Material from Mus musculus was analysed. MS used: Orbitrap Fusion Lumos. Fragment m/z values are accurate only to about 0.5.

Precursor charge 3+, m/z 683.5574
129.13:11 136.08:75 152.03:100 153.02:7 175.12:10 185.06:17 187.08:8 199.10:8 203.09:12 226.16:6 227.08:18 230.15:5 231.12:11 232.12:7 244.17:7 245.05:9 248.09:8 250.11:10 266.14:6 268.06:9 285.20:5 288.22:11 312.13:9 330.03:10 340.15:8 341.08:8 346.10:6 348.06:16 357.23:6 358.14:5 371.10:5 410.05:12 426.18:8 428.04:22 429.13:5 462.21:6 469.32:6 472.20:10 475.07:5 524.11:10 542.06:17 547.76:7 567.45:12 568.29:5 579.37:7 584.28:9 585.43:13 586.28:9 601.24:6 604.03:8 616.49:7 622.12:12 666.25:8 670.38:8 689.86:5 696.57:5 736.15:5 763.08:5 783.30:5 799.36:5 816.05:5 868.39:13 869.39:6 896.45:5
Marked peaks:
175.12 y1
288.22 y2
231.12 b2
346.10 b3
475.07 b4
622.12 b5
357.23 y3-98
472.20 y4-98
601.24 y5-98
203.09 a2
Proposed peptide: DDDEFHKS[+79.9663]ES[+79.9663]EDS[+79.9663]IR (0.99)
Modified residues: phosphorylation on S8, phosphorylation on S10 and phosphorylation on S13 | Calculated mass: 2047.6487 Da | Precursor error: +0.8 ppm | Matched intensity: 12% | Protein: Sodium channel protein type 1 subunit alpha (Scn1a, A2APX8) | Location: 516-530 | Taxon: Mus musculus | Precursor neutral mass: 2047.650 Da | Residues the ladder does not order: H6-S13